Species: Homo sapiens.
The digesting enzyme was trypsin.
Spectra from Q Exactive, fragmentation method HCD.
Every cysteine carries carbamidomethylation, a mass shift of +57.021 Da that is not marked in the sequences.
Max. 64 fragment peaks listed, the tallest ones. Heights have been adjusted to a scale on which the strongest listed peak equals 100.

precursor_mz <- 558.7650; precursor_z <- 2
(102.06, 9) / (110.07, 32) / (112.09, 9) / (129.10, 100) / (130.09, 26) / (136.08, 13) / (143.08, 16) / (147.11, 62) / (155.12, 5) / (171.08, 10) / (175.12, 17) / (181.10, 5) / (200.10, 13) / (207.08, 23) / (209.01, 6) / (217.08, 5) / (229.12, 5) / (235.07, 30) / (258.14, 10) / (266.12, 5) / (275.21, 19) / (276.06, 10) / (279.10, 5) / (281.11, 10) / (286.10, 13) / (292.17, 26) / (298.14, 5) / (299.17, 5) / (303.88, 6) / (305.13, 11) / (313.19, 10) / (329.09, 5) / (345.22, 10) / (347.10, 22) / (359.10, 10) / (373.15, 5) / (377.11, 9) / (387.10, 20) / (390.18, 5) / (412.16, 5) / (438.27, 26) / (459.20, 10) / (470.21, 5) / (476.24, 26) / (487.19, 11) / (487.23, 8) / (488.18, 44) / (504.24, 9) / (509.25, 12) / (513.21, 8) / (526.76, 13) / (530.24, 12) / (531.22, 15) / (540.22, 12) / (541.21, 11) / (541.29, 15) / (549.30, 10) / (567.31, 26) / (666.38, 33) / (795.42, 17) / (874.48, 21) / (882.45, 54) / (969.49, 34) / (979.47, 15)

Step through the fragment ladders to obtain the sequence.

Precursor neutral mass is 1115.515 Da (m/z 558.7650, charge state 2+).

y series (read from the C-terminus; start 19.018, water plus a proton):
y1 147.11: +128.09 = K
y2 275.21: +128.10 = K
y3 438.27: +163.06 = Y
y4 567.31: +129.04 = E
y5 666.38: +99.07 = V
y6 795.42: +129.04 = E
y7 882.45: +87.03 = S
y8 969.49: +87.04 = S
How far from the last y ion to MH+? 147.03 = M(+15.99)

It matches M[Oxidation]SSEVEYKK, which is 1115.517 Da by calculation.

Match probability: 99%
Ions assigned: 147.11 y1; 275.21 y2; 438.27 y3; 567.31 y4; 666.38 y5; 795.42 y6; 882.45 y7; 969.49 y8; 235.07 b2; 129.10 y1-H2O; 130.09 y1-NH3; 549.30 y4-H2O; 476.24 y8-H2O²⁺; 171.08 b2-CH4SO; 207.08 a2; 526.76 precursor-CH4SO²⁺; 102.06 E immonium; 136.08 Y immonium